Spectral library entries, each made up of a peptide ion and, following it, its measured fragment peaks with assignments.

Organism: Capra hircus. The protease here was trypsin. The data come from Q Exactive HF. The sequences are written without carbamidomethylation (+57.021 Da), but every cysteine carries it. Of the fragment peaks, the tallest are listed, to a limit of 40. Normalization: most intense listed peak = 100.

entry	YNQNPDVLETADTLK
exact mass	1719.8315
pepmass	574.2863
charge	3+
120.081: I = 31
129.102: I = 32 y1-H2O
136.076: I = 48 imm(Y)
147.113: I = 24 y1
159.113: I = 89
173.128: I = 20
187.144: I = 100
197.128: I = 14
201.123: I = 16
213.087: I = 18
215.139: I = 31
242.150: I = 13
244.165: I = 29
256.129: I = 13
274.140: I = 14
278.113: I = 10 b2
329.181: I = 10
335.134: I = 10
343.197: I = 11
361.243: I = 11 y3
406.229: I = 21
442.265: I = 9
457.758: I = 19
519.314: I = 14
520.215: I = 19 b4
614.350: I = 10
632.397: I = 19
648.356: I = 25 y6
691.376: I = 24
732.293: I = 11 b6
743.429: I = 9
759.388: I = 12 y7-H2O
760.456: I = 21
777.398: I = 25 y7
804.461: I = 15
831.362: I = 9 b7
890.483: I = 11 y8
915.493: I = 14
932.520: I = 21
960.571: I = 39
Conf.: confident, 99%

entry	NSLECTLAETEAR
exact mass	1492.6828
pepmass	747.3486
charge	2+
120.081: I = 18
129.102: I = 40
136.076: I = 36
147.113: I = 21
157.061: I = 18
173.128: I = 24 internal-SL-CO
174.087: I = 37 a2
187.144: I = 28 internal-TL-CO
201.123: I = 23 internal-SL
202.082: I = 82 b2
215.139: I = 37 internal-TL
228.134: I = 10
243.134: I = 25 internal-LE
246.156: I = 44 y2
269.160: I = 10
270.144: I = 14
279.145: I = 9
287.170: I = 9 a3
297.156: I = 44 b3-H2O
315.166: I = 73 b3
330.166: I = 8 internal-SLE
373.117: I = 6
375.198: I = 10 y3
426.198: I = 6 b4-H2O
427.182: I = 6 b4-NH3
444.208: I = 14 b4
460.239: I = 6
476.246: I = 29 y4
605.289: I = 32 y5
676.325: I = 88 y6
761.385: I = 7
789.409: I = 48 y7
890.457: I = 64 y8
941.468: I = 9
1032.478: I = 5 y9-H2O
1033.465: I = 6 y9-NH3
1050.487: I = 98 y9
1161.513: I = 12 y10-H2O
1179.531: I = 100 y10
1292.618: I = 20 y11
Conf.: confident, 99%

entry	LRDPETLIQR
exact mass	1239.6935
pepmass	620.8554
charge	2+
86.097: I = 100 imm(L/I)
101.071: I = 10 imm(Q)
110.072: I = 10
120.081: I = 17
129.102: I = 34
136.076: I = 27
147.113: I = 14
175.119: I = 54 y1
199.180: I = 9
200.139: I = 12
211.144: I = 5
215.139: I = 5 internal-TL
228.135: I = 6
253.166: I = 30 b2-NH3
268.140: I = 5
270.192: I = 15 b2
286.151: I = 12 y2-NH3
288.203: I = 16
303.178: I = 6 y2
313.234: I = 11
368.192: I = 7 b3-NH3
385.219: I = 55 b3
416.262: I = 5 y3
529.345: I = 4 y4
555.801: I = 7 y9-NH3(2+)
598.840: I = 6
611.313: I = 7 b5
612.844: I = 8
630.393: I = 13 y5
684.418: I = 4
712.365: I = 4 b6
732.314: I = 4
825.446: I = 14 b7
856.488: I = 69 y7
910.537: I = 5 a8
938.532: I = 9 b8
953.509: I = 4 y8-H2O
971.515: I = 18 y8
1038.590: I = 4 a9
1066.589: I = 9 b9
Conf.: confident, 99%

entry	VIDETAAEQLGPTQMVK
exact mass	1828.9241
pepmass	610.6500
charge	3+
129.102: I = 59 y1-H2O
136.076: I = 56
143.118: I = 18 internal-LG-CO
147.113: I = 44 y1
171.113: I = 14 internal-LG
173.128: I = 15
175.119: I = 18
185.165: I = 56 a2
199.180: I = 14
200.139: I = 14
201.123: I = 18 internal-ID-CO
213.160: I = 24 b2
228.134: I = 12
229.118: I = 14 internal-ID
239.095: I = 14
240.098: I = 17 internal-EQ-H2O
245.077: I = 12 internal-DE
258.108: I = 11 internal-EQ
275.207: I = 21
285.009: I = 9
299.061: I = 12
327.166: I = 14 internal-PTQ
346.124: I = 11 internal-DET
352.193: I = 17 y6(2+)
355.069: I = 63
399.150: I = 15
488.197: I = 9
505.279: I = 12 y4
606.327: I = 9 y5
629.315: I = 13 b6
659.387: I = 9
700.348: I = 15 b7
703.379: I = 45 y6
760.401: I = 100 y7
770.452: I = 12
788.427: I = 9
829.393: I = 9 b8
840.372: I = 13
857.451: I = 10
873.486: I = 31 y8
Conf.: confident, 99%